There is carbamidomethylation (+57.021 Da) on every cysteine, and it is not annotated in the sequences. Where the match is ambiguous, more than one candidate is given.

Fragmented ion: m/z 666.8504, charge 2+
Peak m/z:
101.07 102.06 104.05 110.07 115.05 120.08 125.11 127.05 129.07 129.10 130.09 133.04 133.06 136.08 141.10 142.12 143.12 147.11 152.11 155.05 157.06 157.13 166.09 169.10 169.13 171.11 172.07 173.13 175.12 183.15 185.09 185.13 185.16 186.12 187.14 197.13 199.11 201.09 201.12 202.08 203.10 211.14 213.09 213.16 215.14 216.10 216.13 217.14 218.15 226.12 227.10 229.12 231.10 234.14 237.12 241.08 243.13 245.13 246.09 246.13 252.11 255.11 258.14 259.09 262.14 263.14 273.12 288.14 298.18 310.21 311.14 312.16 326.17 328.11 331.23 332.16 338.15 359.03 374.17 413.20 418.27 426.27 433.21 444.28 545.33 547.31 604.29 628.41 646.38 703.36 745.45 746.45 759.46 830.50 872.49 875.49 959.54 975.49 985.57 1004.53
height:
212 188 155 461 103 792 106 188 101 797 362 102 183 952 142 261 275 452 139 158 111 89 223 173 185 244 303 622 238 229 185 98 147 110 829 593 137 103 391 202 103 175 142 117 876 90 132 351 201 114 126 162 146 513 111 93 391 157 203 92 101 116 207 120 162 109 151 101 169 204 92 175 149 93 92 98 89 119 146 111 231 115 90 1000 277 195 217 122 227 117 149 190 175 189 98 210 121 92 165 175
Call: GNTTEALVESLAK - 90%
Modified residues: none
Formula: C56H97N15O22
Calculated mass: 1331.6933 Da
Precursor error: -5.3 ppm
Intensity explained: 19%
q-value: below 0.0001
Assignments: 102.06 immonium E, 129.10 y1-H2O, 130.09 y1-NH3, 147.11 y1, 155.05 b2-NH3, 172.07 b2, 201.12 y2-NH3, 218.15 y2, 255.11 b3-H2O, 273.12 b3, 331.23 y3, 418.27 y4, 547.31 y5, 646.38 y6, 759.46 y7, 830.50 y8, 959.54 y9

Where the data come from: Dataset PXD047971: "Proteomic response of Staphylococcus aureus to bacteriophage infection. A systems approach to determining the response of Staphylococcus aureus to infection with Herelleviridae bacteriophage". Material from Staphylococcus aureus was analysed. Recorded for this sample: strain: SA191REV (sequence type 239); material: cells; medium: LB. Digestion: trypsin. Data acquired on Q Exactive HF.